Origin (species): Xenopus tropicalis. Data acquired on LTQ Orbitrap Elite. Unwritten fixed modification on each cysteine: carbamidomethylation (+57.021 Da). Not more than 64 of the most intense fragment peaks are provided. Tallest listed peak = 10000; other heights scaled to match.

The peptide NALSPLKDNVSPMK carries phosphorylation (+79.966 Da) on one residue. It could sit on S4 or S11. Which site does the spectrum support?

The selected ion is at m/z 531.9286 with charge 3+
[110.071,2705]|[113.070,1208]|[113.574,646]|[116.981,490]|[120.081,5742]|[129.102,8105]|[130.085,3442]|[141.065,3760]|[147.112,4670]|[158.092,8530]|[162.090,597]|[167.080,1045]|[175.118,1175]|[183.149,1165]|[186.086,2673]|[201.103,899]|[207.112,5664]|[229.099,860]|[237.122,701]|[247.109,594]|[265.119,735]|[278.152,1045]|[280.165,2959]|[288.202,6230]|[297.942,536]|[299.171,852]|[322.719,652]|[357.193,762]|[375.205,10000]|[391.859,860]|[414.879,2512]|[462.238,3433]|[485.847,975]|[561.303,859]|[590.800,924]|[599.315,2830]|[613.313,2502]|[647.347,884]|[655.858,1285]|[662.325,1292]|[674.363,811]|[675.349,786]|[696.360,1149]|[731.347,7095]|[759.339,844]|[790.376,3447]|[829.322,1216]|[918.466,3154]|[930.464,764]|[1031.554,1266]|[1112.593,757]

The site of modification is S4; the peptide is NALS[Phospho]PLKDNVSPMK. The evidence from y4 at 462.238, y7 at 790.376 and y8 at 918.466 fits S4 and not S11.

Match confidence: 99%
Assignments: 147.112 (y1), 278.152 (y2), 375.205 (y3), 462.238 (y4), 561.303 (y5), 675.349 (y6), 790.376 (y7), 918.466 (y8), 1031.554 (y9), 186.086 (b2), 299.171 (b3), 129.102 (y1-18), 130.085 (y1-17), 357.193 (y3-18), 599.315 (y11-98^2), 655.858 (y12-98^2), 158.092 (a2), 201.103 (int PM-28), 229.099 (int PM)